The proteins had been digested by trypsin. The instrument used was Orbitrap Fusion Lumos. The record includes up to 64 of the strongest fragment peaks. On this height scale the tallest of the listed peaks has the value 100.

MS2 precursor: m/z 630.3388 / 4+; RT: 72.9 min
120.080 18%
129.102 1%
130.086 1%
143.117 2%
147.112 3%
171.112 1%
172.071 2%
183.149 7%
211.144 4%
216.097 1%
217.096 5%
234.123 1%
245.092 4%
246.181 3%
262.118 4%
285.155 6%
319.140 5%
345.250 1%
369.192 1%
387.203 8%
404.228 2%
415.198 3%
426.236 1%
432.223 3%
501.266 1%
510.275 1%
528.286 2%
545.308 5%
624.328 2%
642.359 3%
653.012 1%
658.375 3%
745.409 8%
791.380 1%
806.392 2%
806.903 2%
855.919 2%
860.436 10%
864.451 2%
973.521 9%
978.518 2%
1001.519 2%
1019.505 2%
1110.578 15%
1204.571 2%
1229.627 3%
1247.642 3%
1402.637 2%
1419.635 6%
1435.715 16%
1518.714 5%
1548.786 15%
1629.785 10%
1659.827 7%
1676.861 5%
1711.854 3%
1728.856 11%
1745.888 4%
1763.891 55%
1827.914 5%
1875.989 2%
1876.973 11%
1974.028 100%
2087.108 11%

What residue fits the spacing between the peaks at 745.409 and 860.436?
With a residue mass of 115.027, aspartate (D) matches the gap of 115.027.

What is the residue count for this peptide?
Number of residues: 23.

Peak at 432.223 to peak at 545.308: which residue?
Here the gap is 113.085, a match for leucine or isoleucine (L/I) with its residue mass of 113.084.

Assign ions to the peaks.
immonium F 120.080 | y1-H2O 129.102 | y1-NH3 130.086 | internal GI-CO 143.117 | y1 147.112 | internal GI 171.112 | internal NG 172.071 | internal IP-CO 183.149 | internal IP 211.144 | internal SQ 216.097 | a2 234.123 | b2-NH3 245.092 | y2 246.181 | b2 262.118 | internal NGI 285.155 | b3 319.140 | y3 345.250 | a4 404.228 | b4-NH3 415.198 | internal PISQ 426.236 | b4 432.223 | b5-NH3 528.286 | b5 545.308 | y11 2+ 624.328 | b6 642.359 | y6 658.375 | y7 745.409 | y8 860.436 | y9 973.521 | y18-H2O 2+ 978.518 | y10 1110.578 | y11-H2O 1229.627 | y11 1247.642 | y13 1435.715 | y15-NH3 1659.827 | y15 1676.861 | y16-H2O 1745.888 | y16 1763.891 | y17 1876.973 | y18 1974.028 | y19 2087.108

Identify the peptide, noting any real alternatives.
FNGIIPISQLSTHHIDSPSEVVK, 0.99

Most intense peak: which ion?
m/z 1974.028 = y18; the last 18 residues (PISQLSTHHIDSPSEVVK), charge 1+.